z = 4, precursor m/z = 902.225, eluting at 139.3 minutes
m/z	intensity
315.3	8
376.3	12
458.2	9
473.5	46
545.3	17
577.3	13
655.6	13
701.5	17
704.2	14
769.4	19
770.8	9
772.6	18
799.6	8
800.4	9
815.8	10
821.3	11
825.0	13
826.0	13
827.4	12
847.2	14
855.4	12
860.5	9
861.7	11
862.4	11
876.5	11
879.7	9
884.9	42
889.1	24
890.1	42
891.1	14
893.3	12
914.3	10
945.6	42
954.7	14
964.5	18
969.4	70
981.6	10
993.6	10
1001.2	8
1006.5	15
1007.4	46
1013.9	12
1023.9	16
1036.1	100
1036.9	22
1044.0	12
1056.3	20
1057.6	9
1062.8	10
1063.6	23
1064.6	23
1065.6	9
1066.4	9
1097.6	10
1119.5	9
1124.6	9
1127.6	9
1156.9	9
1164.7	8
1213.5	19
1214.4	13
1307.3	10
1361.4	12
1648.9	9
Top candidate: [+229.1629]-LDDDSDSPSFFEEK[+229.1629]PEEPVVLALDPK[+229.1629] (90%)
Modified residues: a TMT 6/10/11-plex tag on the N-terminus, a TMT 6/10/11-plex tag on K14 and a TMT 6/10/11-plex tag on K26
Chemical formula: C154[13C]12H256N31[15N]3O54
Calculated mass: 3604.8645 Da
Explained intensity: 23%
Bond coverage: 8 of 25
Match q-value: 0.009
Protein match: Activity-dependent neuroprotector homeobox protein (ADNP, Q9H2P0)
Matched peaks:
a1	315.3
y1	376.3
b2	458.2
y2	473.5
a3	545.3
y10++	655.6
y4	701.5
y5	772.6
b14++	1036.1
b20++	1361.4

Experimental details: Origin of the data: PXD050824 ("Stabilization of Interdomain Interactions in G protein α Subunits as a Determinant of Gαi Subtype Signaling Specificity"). The sample analysed here came from Homo sapiens. Protease for the digest: trypsin. Note that the data were acquired on Orbitrap Fusion with CID fragmentation. Low-resolution MS/MS; allow 0.5 m/z on fragment masses.